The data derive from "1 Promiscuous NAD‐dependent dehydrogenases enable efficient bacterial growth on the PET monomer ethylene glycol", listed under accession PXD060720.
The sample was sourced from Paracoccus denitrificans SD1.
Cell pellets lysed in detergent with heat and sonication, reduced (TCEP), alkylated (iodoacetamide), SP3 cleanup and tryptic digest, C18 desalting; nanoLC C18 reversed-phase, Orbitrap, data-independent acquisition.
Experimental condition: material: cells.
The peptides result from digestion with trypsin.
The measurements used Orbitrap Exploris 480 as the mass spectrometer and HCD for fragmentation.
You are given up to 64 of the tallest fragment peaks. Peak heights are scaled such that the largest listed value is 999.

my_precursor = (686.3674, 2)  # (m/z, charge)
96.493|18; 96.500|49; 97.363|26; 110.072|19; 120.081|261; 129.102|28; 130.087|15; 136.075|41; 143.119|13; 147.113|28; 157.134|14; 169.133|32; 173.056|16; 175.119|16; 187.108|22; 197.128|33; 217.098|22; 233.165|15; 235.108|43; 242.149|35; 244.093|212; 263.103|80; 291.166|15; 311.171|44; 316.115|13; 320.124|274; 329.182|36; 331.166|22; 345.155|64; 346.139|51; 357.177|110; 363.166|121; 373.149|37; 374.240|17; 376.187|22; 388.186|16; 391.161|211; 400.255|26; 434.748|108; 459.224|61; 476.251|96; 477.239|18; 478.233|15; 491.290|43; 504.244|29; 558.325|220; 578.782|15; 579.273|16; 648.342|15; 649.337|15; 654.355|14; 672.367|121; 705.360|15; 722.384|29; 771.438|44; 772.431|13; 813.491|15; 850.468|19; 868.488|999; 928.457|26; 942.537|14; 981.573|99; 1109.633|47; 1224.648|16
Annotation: 120.08 [imm(F)] | 129.10 [y1-H2O] | 130.09 [y1-NH3] | 147.11 [y1] | 169.13 [internal PV-CO] | 173.06 [internal DG] | 197.13 [internal PV] | 235.11 [a2] | 242.15 [internal GAL] | 244.09 [internal DGA] | 263.10 [b2] | 311.17 [internal PVN] | 320.12 [b3] | 357.18 [internal DGAL] | 363.17 [a4] | 373.15 [b4-H2O] | 374.24 [y4] | 391.16 [b4] | 434.75 [y9^2+] | 476.25 [a5] | 491.29 [y10^2+] | 504.24 [b5] | 558.33 [y6] | 654.36 [y7-H2O] | 672.37 [y7] | 771.44 [y8] | 868.49 [y9] | 981.57 [y10] | 1109.63 [y12] | 1224.65 [y13]
Match: FDGALPVNPSGGLK (confident)
Chemical formula: C62H98N16O19
Calculated monoisotopic mass: 1370.7194 Da
Share of listed intensity explained: 81%
Cleavages seen: 10 of 13
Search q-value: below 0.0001
Protein: Thiolase (Pden_4819, A1BBI6)
Residues: 319-332
Precursor neutral mass: 1370.720 Da